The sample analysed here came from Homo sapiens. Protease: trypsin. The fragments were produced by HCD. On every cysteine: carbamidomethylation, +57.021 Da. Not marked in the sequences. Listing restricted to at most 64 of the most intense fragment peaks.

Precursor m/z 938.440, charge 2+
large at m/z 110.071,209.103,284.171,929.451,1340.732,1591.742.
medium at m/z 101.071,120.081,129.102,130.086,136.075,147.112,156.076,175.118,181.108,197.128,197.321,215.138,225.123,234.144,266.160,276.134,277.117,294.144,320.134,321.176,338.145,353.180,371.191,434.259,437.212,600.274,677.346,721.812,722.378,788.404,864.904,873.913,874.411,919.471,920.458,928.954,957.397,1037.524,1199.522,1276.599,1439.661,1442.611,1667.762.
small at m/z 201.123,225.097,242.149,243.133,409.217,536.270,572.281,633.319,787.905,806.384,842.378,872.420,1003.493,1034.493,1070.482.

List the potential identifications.
* HAEVYNQDLENELSSK, probability 0.99

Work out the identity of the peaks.
147.112 -> y1 | 234.144 -> y2 | 321.176 -> y3 | 434.259 -> y4 | 677.346 -> y6 | 806.384 -> y7 | 919.471 -> y8 | 1034.493 -> y9 | 1276.599 -> y11 | 1439.661 -> y12 | 1667.762 -> y14 | 209.103 -> b2 | 338.145 -> b3 | 437.212 -> b4 | 600.274 -> b5 | 842.378 -> b7 | 957.397 -> b8 | 1070.482 -> b9 | 1199.522 -> b10 | 1442.611 -> b12 | 721.812 -> b12^2+ | 129.102 -> y1-H2O | 130.086 -> y1-NH3 | 320.134 -> b3-H2O | 181.108 -> a2 | 409.217 -> a4 | 572.281 -> a5 | 201.123 -> int. LS | 215.138 -> int. LE-CO | 225.123 -> int. LE-H2O | 243.133 -> int. LE | 101.071 -> imm(Q) | 110.071 -> imm(H) | 136.075 -> imm(Y)